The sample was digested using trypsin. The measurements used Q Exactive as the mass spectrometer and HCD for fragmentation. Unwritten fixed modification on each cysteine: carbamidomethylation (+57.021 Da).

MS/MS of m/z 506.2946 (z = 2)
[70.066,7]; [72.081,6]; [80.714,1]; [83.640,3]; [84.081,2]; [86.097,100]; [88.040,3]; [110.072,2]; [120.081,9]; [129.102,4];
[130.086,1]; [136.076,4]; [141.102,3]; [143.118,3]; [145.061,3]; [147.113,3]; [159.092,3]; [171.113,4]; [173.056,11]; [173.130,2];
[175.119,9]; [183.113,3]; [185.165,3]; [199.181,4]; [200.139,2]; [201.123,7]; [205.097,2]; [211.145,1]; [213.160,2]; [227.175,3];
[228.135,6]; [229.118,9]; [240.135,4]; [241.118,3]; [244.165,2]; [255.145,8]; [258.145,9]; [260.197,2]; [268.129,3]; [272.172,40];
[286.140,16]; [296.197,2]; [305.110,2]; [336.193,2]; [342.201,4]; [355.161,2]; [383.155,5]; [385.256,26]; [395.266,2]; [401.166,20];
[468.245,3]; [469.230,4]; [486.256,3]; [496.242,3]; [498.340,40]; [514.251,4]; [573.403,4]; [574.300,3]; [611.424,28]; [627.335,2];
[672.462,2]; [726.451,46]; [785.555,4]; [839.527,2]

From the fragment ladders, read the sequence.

For the precursor at m/z 506.2946 in charge state 2+, the neutral mass is 1010.575 Da.

y-ion series, C-terminus onward, starting at 19.018 (water plus a proton):
y1 175.119: +156.101 = R
y2 272.172: +97.053 = P
y3 385.256: +113.084 = L/I
y4 498.340: +113.084 = L/I
y5 611.424: +113.084 = L/I
y6 726.451: +115.027 = D
y7 839.527: +113.076 = L/I
Remainder from the last y ion to MH+: 172.05 = a gap, perhaps D + G

Beginning at a proton (1.007), read the b ions from the N-terminus:
b2 173.056: +172.049 = a gap, perhaps D + G
b3 286.140: +113.084 = L/I
b4 401.166: +115.026 = D
b5 514.251: +113.085 = L/I
b6 627.335: +113.084 = L/I
From: last b ion; to: whole peptide (MH+ - H2O); difference: 366.24 = an unresolved gap

Together the steps give [172.049 Da]LDLLLPR, with each open stretch written as its mass. L stands for leucine or isoleucine, which have the same mass.

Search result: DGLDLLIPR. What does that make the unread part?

172.049 Da is DG, whose residues add up to 172.048.
The whole peptide comes to 1010.576 Da, against 1010.575 measured.

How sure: confident
Annotation:
70.066 → Imm-P
86.097 → Imm-L/I
88.040 → a1
143.118 → internal GL-CO
145.061 → a2
171.113 → internal GL
173.056 → b2
175.119 → y1
199.181 → internal LL-CO
201.123 → internal LD-CO
211.145 → internal IP
227.175 → internal LL
229.118 → internal LD
255.145 → y2-NH3
258.145 → a3
268.129 → b3-H2O
272.172 → y2
286.140 → b3
342.201 → internal LDL
383.155 → b4-H2O
385.256 → y3
401.166 → b4
486.256 → a5
496.242 → b5-H2O
498.340 → y4
514.251 → b5
611.424 → y5
627.335 → b6
726.451 → y6
839.527 → y7